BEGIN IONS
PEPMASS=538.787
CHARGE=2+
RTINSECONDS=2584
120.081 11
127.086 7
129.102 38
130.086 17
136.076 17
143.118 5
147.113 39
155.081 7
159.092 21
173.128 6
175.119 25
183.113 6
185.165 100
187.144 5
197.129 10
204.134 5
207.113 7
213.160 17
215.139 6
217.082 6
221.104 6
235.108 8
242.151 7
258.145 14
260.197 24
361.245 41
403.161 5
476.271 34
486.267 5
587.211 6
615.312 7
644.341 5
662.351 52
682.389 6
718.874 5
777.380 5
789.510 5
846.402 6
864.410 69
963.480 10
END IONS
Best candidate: LVSDWN[Deamidated]TLK [99%]
Modified residues: deamidation on N6
Intensity explained: 75%
Neutral mass: 1075.559 Da
Stretches of unproven order: none
Assignments: 129.10 = y1-H2O | 130.09 = y1-NH3 | 147.11 = y1 | 159.09 = W immonium | 185.17 = a2 | 187.14 = TL-CO internal | 197.13 = TL-H2O internal | 213.16 = b2 | 215.14 = TL internal | 217.08 = N[Deamidated]T internal | 260.20 = y2 | 361.25 = y3 | 403.16 = WN[Deamidated]T internal | 476.27 = y4 | 644.34 = y5-H2O | 662.35 = y5 | 777.38 = y6 | 846.40 = y7-H2O | 864.41 = y7 | 963.48 = y8

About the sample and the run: Taxon: Homo sapiens. Sample details: clinical group: histologically normal; time: adult; material: CD4+ T cells; extract: basic reversed-phase peptide fractionation; method: basic reversed-phase fractionation, LTQ Orbitrap Elite; fraction: 10. Digested with trypsin. Fragmentation | HCD.